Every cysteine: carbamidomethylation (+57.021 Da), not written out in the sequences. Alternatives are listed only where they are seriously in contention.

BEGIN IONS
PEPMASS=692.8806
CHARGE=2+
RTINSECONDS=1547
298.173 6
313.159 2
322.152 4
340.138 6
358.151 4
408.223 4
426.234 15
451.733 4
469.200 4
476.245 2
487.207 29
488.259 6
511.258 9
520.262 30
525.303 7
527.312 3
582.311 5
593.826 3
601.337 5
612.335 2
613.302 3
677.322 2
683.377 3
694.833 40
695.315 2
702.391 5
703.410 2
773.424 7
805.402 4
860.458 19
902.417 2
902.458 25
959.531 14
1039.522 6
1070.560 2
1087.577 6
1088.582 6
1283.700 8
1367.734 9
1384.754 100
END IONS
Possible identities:
* TPVQVSATLANQR (99%)
Mods: none
Bonds covered: 9 of 12
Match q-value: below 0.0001
Protein: Multimodular transpeptidase-transglycosylase PbpX (pbpX, A0A0H3C6C5)
Measured neutral mass: 1383.747 Da
Annotation: 298.173 is b3; 408.223 is b4-H2O; 426.234 is b4; 488.259 is y4; 525.303 is b5; 593.826 is y11++; 601.337 is y5; 612.335 is b6; 683.377 is b7; 702.391 is y6; 773.424 is y7; 860.458 is y8; 959.531 is y9; 1070.560 is y10-NH3; 1087.577 is y10; 1088.582 is y10 isotope; 1283.700 is y12; 1384.754 is prec

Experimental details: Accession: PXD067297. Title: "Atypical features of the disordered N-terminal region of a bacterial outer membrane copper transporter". Species: Caulobacter vibrioides NA1000. Sample conditions: strain: NA1000; medium: PYE. Peptides were generated by digestion with trypsin. The instrument used was timsTOF Pro.